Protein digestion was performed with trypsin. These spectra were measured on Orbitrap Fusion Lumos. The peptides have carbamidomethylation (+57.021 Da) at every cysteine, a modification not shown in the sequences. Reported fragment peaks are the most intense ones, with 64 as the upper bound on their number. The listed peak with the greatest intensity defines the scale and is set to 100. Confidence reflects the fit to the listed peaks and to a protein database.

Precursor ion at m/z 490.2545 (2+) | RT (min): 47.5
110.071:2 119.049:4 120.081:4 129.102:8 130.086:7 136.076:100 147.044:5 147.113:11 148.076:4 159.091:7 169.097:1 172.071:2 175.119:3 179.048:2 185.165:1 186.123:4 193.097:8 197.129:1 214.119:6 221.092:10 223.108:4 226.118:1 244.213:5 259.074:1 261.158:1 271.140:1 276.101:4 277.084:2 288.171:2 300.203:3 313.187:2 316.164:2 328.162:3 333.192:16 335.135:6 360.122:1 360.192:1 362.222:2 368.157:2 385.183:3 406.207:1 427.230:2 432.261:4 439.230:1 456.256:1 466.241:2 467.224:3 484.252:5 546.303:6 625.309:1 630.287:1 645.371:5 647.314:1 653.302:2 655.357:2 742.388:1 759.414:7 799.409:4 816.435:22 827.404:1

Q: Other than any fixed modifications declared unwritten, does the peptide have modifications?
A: No.

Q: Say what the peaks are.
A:
129.102 → y_1-H2O+
130.086 → y_1-NH3+
136.076 → Y immonium
147.113 → y_1+
159.091 → W immonium
172.071 → internal-GN
186.123 → internal-NV-CO
193.097 → a_2+
214.119 → internal-NV
221.092 → b_2+
271.140 → internal-GNV
313.187 → internal-VNV
316.164 → y_2-NH3+
328.162 → internal-NVN
333.192 → y_2+
335.135 → b_3+
385.183 → internal-GNVN
427.230 → internal-NVNV
432.261 → y_3+
546.303 → y_4+
630.287 → b_6-NH3+
645.371 → y_5+
647.314 → b_6+
742.388 → y_6-NH3+
759.414 → y_6+
799.409 → y_7-NH3+
816.435 → y_7+

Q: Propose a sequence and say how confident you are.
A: YGNVNVWK - 99%

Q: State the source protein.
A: Serine/threonine-protein phosphatase (EHI_031240, C4M4K6), residues 134 to 141.

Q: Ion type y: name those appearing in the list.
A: y1, y2, y3, y4, y5, y6 and y7.

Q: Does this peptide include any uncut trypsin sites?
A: No missed sites.

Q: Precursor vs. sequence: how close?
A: +2.2 ppm, based on a calculated m/z of 490.2534.